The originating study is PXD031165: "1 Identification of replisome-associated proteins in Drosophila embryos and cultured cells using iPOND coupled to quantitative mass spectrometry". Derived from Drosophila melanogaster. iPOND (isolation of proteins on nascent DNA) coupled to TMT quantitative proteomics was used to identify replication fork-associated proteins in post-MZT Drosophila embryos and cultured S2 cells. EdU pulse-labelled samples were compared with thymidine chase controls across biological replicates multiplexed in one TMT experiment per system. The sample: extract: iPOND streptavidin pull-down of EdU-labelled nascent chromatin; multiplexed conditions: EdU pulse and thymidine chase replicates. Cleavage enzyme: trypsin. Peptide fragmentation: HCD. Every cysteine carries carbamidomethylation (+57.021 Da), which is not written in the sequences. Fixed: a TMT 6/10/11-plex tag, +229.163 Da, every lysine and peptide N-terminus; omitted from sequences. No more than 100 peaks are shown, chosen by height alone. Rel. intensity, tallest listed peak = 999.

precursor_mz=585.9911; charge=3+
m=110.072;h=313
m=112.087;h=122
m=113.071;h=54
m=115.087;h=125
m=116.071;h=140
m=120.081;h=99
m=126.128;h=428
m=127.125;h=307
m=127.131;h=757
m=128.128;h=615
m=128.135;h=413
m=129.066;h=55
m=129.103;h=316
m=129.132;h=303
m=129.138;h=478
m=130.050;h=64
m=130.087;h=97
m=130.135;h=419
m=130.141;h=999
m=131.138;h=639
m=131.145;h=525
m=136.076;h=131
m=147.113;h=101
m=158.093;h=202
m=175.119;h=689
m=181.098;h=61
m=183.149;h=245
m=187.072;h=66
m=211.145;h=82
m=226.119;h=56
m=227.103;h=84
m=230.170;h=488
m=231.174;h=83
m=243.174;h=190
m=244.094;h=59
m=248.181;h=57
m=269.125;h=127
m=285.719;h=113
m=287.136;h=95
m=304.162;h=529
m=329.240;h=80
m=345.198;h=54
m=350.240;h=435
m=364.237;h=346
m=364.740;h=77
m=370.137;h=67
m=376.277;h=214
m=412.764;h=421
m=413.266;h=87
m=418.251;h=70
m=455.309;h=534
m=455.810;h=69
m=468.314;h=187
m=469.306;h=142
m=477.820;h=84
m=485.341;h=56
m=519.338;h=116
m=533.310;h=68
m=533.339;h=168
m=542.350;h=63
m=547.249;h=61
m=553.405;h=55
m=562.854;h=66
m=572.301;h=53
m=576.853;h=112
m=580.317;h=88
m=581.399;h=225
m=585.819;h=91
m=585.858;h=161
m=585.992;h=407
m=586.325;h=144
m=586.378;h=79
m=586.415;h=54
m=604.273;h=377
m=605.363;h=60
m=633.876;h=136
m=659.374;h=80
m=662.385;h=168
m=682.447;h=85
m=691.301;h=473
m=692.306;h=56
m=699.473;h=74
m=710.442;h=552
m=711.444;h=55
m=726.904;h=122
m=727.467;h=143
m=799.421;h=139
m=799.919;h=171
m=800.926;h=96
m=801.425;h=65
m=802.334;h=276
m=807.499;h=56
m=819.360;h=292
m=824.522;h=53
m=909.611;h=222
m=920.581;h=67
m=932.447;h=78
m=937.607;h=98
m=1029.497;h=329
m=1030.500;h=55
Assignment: VRLEPIQSGGGQ(deam)ER
Estimated probability: 99%
Competing matches: nothing close
Theoretical neutral mass: 1754.9478 Da
Matched intensity: 76%
Bonds covered: 12 of 13
Precursor neutral mass: 1754.951 Da
Order not shown by the fragments: L3-E4
Peaks accounted for: 112.09 = imm(R-NH3), 126.13 = reporter ion, 127.13 = reporter ion, 127.13 = reporter ion, 128.13 = reporter ion, 128.14 = reporter ion, 129.13 = reporter ion, 129.14 = reporter ion, 130.14 = reporter ion, 130.14 = reporter ion, 131.14 = reporter ion, 131.15 = reporter ion, 158.09 = y1-NH3, 175.12 = y1, 183.15 = int. PI-CO, 187.07 = int. GQ(deam), 211.15 = int. PI, 227.10 = int. EP, 230.17 = intact tag, 231.17 = intact tag+i, 243.17 = b2²⁺, 244.09 = int. GGQ(deam), 287.14 = y2-NH3, 304.16 = y2, 329.24 = b1, 364.24 = b4²⁺, 364.74 = b4²⁺+i, 412.76 = b5²⁺, 413.27 = b5²⁺+i, 468.31 = b2-NH3, 469.31 = b6²⁺, 485.34 = b2, 533.34 = b7²⁺, 547.25 = y5, 576.85 = b8²⁺, 580.32 = p-NH3³⁺, 581.40 = b3-NH3, 585.99 = p³⁺, 586.33 = p³⁺+i, 604.27 = y6, 605.36 = b9²⁺, 633.88 = b10²⁺, 662.39 = b11²⁺, 691.30 = y7, 692.31 = y7+i, 699.47 = a4, 710.44 = b4-NH3, 711.44 = b4-NH3+i, 726.90 = b12²⁺, 727.47 = b4, 802.33 = y8-NH3, 807.50 = b5-NH3, 819.36 = y8, 824.52 = b5, 909.61 = a6, 920.58 = b6-NH3, 932.45 = y9, 937.61 = b6, 1029.50 = y10, 1030.50 = y10+i